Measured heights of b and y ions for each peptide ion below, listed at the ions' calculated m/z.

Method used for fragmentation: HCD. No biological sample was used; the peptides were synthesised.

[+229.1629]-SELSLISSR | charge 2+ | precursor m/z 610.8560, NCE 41
175.119(53) [y1]
262.151(11) [y2]
317.202(14) [b1]
349.183(11) [y3]
446.245(40) [b2]
462.267(9) [y4]
559.329(29) [b3]
575.351(7) [y5]
646.361(100) [b4]
662.383(16) [y6]
759.445(66) [b5]
775.467(27) [y7]
872.529(15) [b6]
904.510(12) [y8]
959.561(5) [b7]

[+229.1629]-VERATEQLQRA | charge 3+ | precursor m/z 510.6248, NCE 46
246.156(16) [y2]
307.695(25) [b3²⁺]
329.239(61) [b1]
374.215(30) [y3]
393.737(10) [b5²⁺]
458.281(100) [b2]
487.299(48) [y4]
522.288(80) [b7²⁺]
536.797(5) [y9²⁺]
578.830(8) [b8²⁺]
615.357(48) [y5]
642.859(16) [b9²⁺]
744.400(30) [y6]
845.448(55) [y7]
915.510(16) [b6]
916.485(35) [y8]
1043.568(14) [b7]

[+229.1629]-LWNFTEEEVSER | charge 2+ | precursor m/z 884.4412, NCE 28
175.119(59) [y1]
304.162(9) [y2]
343.254(100) [b1]
391.194(9) [y3]
490.262(54) [y4]
529.334(35) [b2]
619.305(34) [y5]
643.377(30) [b3]
748.347(24) [y6]
790.445(19) [b4]
877.390(12) [y7]
891.493(14) [b5]
978.437(15) [y8]
1020.535(26) [b6]
1125.506(14) [y9]
1149.578(25) [b7]
1239.549(25) [y10]
1278.620(32) [b8]
1377.689(9) [b9]
1425.628(54) [y11]
1464.721(5) [b10]
1593.763(12) [b11]

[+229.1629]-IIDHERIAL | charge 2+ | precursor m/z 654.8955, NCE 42
132.102(2) [y1]
203.139(4) [y2]
343.254(41) [b1]
354.716(22) [b4²⁺]
419.237(17) [b5²⁺]
456.338(17) [b2]
472.324(25) [y4]
497.288(25) [b6²⁺]
553.830(3) [b7²⁺]
571.365(100) [b3]
589.348(3) [b8²⁺]
601.367(6) [y5]
708.424(13) [b4]
738.426(93) [y6]
837.467(10) [b5]
853.453(15) [y7]
966.537(18) [y8]

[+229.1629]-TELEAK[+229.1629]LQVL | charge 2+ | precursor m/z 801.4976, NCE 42
132.102(4) [y1]
231.170(23) [y2]
331.218(65) [b1]
460.260(100) [b2]
565.845(66) [b6²⁺]
573.345(40) [b3]
622.387(32) [b7²⁺]
686.416(36) [b8²⁺]
702.387(69) [b4]
735.950(4) [b9²⁺]
773.424(37) [b5]
829.571(9) [y5]
900.608(8) [y6]
1029.651(5) [y7]
1130.682(3) [b6]
1243.766(1) [b7]
1271.777(3) [y9]

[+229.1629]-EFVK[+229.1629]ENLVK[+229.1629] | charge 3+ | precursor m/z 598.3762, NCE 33
359.213(52) [b1]
376.276(82) [y1]
475.344(55) [y2]
481.807(29) [b4²⁺]
506.281(24) [b2]
546.329(71) [b5²⁺]
588.428(27) [y3]
594.889(47) [y6²⁺]
603.350(70) [b6²⁺]
605.350(25) [b3]
644.424(38) [y7²⁺]
659.892(83) [b7²⁺]
702.471(45) [y4]
709.426(90) [b8²⁺]
717.958(100) [y8²⁺]
831.514(18) [y5]

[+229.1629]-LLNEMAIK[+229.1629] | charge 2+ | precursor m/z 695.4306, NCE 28
343.254(100) [b1]
376.276(100) [y1]
456.338(67) [b2]
691.437(33) [y4]
699.424(67) [b4]
934.523(33) [y6]
1047.607(33) [y7]